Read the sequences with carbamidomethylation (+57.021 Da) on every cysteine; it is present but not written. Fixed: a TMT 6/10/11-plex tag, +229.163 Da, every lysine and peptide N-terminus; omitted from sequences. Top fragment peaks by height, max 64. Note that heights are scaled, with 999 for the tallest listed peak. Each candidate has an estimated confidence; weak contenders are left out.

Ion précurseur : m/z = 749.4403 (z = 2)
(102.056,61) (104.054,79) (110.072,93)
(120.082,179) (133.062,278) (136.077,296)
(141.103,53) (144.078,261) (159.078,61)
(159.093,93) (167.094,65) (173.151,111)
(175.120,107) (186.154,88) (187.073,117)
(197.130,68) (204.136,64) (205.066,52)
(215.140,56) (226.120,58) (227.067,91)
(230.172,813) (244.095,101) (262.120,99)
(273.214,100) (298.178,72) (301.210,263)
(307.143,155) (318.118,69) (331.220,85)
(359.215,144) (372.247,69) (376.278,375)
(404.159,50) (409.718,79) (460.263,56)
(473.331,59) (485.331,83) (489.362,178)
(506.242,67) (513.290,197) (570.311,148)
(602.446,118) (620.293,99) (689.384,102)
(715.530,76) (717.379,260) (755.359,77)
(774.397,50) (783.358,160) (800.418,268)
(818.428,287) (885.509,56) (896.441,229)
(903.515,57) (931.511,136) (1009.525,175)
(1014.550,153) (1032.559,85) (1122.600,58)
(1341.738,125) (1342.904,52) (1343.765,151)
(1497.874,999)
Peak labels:
376.278: y1 +K
489.362: y2 +L
602.446: y3 +L
715.530: y4 +L
359.215: b1 +E
460.263: b2 +T
620.293: b3 +C
783.358: b4 +Y
896.441: b5 +L
1009.525: b6 +L
331.220: a1
755.359: a4
1497.874: prec
102.056: immonium E
136.077: immonium Y
230.172: cleaved tag
Candidate: ETCYLLLK - near certain, 99%
Modified residues: only the fixed ones
Calculated monoisotopic mass: 1496.8678 Da
Matched intensity: 42%
Bonds covered: 7 of 7
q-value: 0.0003
Protein match: Citrate synthase (cisY, Q0K8G2)
Location: 89-96
Cleavage: one end was not made by the enzyme

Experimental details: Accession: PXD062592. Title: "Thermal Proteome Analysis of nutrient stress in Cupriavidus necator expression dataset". In terms of species, the sample is from Cupriavidus necator H16. Recorded for this sample: strain: H16; material: cells. The digesting enzyme was trypsin. Instrument: Q Exactive. Multiply charged fragments may be listed at their singly charged m/z, since the data were charge-deconvoluted.